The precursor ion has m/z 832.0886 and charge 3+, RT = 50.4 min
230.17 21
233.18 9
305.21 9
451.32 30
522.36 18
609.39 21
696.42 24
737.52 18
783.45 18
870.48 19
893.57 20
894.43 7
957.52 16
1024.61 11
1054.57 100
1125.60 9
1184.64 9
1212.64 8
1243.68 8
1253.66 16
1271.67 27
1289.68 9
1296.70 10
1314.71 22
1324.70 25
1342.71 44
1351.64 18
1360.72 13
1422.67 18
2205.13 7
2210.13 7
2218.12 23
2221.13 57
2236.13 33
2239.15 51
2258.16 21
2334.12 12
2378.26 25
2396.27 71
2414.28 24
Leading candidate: (+304.21)-K(+304.21)SS(+79.97)MC(+57.02)SAPSSSSSAK(+304.21) - fair or (+304.21)-K(+304.21)S(+79.97)SMC(+57.02)SAPSSSSSAK(+304.21) - speculative
From protein: MTSS I-BAR domain containing 2 (Mtss2, D4A3S6) | Position in protein: 272-286 | Organism: Rattus norvegicus
Fragment ions for the first candidate:
230.17 21 n/a
233.18 9 n/a
305.21 9 intact tag
451.32 30 y1
522.36 18 y2
609.39 21 y3
696.42 24 y4
737.52 18 b1
783.45 18 y5
870.48 19 y6
893.57 20 b3-H3PO4
894.43 7 n/a
957.52 16 y7
1024.61 11 b4-H3PO4
1054.57 100 y8
1125.60 9 y9
1184.64 9 b5-H3PO4
1212.64 8 y10
1243.68 8 n/a
1253.66 16 n/a
1271.67 27 b6-H3PO4
1289.68 9 n/a
1296.70 10 n/a
1314.71 22 n/a
1324.70 25 n/a
1342.71 44 b7-H3PO4
1351.64 18 b6-H2O
1360.72 13 n/a
1422.67 18 b7-H2O
2205.13 7 n/a
2210.13 7 n/a
2218.12 23 n/a
2221.13 57 n/a
2236.13 33 n/a
2239.15 51 n/a
2258.16 21 n/a
2334.12 12 n/a
2378.26 25 n/a
2396.27 71 n/a
2414.28 24 n/a

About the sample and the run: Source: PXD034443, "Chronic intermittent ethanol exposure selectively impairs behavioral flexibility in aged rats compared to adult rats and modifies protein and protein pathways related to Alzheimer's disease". The origin of the sample is Rattus norvegicus. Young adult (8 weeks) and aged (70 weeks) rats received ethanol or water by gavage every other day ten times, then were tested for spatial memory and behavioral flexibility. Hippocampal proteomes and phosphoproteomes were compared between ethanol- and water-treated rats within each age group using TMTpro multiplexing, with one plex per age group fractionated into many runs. Experimental condition: material: hippocampus; time: aged (70 weeks old at start); extract: phosphopeptide enrichment; tmt mix: ethanol gavage and water gavage rats; fraction: 4. The protein sample was treated with trypsin for digestion. Note that the instrument was Q Exactive HF.